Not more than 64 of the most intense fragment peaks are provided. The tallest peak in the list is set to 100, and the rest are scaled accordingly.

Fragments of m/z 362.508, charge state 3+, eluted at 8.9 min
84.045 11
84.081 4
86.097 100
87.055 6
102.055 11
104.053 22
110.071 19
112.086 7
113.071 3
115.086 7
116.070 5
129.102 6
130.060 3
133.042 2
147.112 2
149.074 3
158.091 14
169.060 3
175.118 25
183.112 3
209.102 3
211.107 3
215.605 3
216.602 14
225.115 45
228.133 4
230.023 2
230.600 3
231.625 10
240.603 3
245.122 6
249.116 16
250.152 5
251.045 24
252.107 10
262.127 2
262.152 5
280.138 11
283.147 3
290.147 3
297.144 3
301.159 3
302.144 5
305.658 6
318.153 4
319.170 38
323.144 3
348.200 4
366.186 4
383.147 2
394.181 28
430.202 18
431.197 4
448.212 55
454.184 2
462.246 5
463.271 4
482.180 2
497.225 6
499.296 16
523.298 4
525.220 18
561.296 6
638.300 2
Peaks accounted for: imm. L/I = 86.097; y4 = 448.212; y3 = 319.170; b4 = 394.181; y1 = 175.118; imm. M = 104.053; imm. H = 110.071; b5 = 525.220; y4-H2O = 430.202; y1-NH3 = 158.091; b3 = 280.138; imm. E = 102.055; imm. E-H2O = 84.045; internal-HN = 252.107; a2 = 115.086; imm. R-NH3 = 112.086; a5 = 497.225; imm. N = 87.055; y2-NH3 = 245.122; y5 = 561.296; y2 = 262.152; y3-NH3 = 302.144; a4 = 366.186; internal-AH = 209.102; y4-H2O++ = 215.605; y3-H2O = 301.159; internal-AHN = 323.144; internal-HNM = 383.147; internal-AHNM = 454.184; b6 = 638.300; b3-H2O = 262.127
Candidate sequences:
- AAHNMIEGSR, probability 99%
Modifications: none | Elemental formula: C43H72N16O15S | Calculated mass: 1084.5084 Da | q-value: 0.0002 | Source protein: Phosphate transport regulator (NITMOv2_0712, A0A0K2G864) | Neutral mass: 1084.502 Da | Stretches of unproven order: A1-H3

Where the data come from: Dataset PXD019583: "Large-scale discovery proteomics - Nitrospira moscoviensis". The sample under study is from Nitrospira moscoviensis. Conditions of this sample: run type: fraction series; strain: M-1; genome: NZ_CP011801.1; material: cells; medium: NOB mineral salts medium with nitrite; setting: membrane bioreactor, steady state; extract: soluble protein fraction, high pH reversed-phase fractionated; fraction: high pH fraction 2. The digesting enzyme was trypsin. MS used: Q Exactive.